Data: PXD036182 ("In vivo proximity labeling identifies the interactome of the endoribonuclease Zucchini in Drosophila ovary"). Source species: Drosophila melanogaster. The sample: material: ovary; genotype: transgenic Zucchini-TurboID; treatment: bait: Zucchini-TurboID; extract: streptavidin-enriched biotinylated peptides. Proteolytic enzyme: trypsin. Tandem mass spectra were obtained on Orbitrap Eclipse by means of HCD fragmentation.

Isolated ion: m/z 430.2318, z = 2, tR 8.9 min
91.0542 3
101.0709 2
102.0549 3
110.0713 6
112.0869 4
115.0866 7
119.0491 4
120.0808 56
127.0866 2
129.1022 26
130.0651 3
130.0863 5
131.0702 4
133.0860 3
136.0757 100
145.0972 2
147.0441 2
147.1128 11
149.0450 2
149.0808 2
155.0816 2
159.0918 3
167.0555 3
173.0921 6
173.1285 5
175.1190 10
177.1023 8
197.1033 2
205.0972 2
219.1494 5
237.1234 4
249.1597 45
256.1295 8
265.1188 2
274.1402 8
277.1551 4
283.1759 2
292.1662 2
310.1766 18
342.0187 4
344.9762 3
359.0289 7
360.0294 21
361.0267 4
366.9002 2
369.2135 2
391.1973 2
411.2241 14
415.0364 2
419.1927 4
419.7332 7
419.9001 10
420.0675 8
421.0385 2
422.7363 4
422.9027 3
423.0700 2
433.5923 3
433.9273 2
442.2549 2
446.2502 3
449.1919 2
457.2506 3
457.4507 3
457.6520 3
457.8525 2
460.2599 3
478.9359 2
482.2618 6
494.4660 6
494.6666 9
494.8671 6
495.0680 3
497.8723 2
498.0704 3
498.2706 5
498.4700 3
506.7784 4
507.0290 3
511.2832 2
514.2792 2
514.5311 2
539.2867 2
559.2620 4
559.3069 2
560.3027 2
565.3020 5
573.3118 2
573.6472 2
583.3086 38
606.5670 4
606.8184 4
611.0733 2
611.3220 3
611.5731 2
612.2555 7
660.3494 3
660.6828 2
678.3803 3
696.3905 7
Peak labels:
y1	147.1128
y2	310.1766
y3	411.2241
y4	482.2618
y5	583.3086
y6	696.3905
b2	277.1551
y1-H2O	129.1022
y1-NH3	130.0863
y2-H2O	292.1662
y5-H2O	565.3020
y6-H2O	678.3803
a2	249.1597
int(TAT-H2O)	256.1295
int(TAT)	274.1402
imm(Y)	136.0757
Top candidate: YITATYK (99%)
Formula: C41H62N8O12
Calculated mass: 858.4487 Da
Precursor mass error: +0.4 ppm
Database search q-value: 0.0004
Observed mass: 858.449 Da
Residues the ladder does not order: none